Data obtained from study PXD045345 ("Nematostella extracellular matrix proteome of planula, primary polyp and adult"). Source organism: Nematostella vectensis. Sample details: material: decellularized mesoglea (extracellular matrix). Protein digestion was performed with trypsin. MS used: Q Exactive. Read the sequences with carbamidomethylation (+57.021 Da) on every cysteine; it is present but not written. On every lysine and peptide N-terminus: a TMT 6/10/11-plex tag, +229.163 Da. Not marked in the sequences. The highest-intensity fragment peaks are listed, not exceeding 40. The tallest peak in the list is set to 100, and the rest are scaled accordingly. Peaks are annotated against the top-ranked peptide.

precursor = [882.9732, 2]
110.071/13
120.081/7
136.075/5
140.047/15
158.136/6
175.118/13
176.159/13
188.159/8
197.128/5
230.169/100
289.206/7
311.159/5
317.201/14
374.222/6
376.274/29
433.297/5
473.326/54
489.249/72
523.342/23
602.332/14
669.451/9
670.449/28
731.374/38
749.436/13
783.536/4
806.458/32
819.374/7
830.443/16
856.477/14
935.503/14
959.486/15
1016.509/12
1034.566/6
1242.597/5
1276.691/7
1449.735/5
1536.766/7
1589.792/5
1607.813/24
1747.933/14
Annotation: {"y1": 376.274, "y2": 523.342, "y4": 749.436, "y5": 806.458, "y6": 935.503, "y7": 1034.566, "y9": 1276.691, "b1": 317.201, "b2": 374.222, "b3": 489.249, "b4": 602.332, "b5": 731.374, "b6": 830.443, "b7": 959.486, "b8": 1016.509, "b10": 1242.597, "a1": 289.206, "immonium F": 120.081, "tag ion": 230.169}
Candidate: SGDIEVEGPEFK [99%]
Calculated mass: 1763.9347 Da; Precursor error: -1.6 ppm; Bonds covered: 10 of 11; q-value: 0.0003; Observed mass: 1763.932 Da; Residues the ladder does not order: P9-E10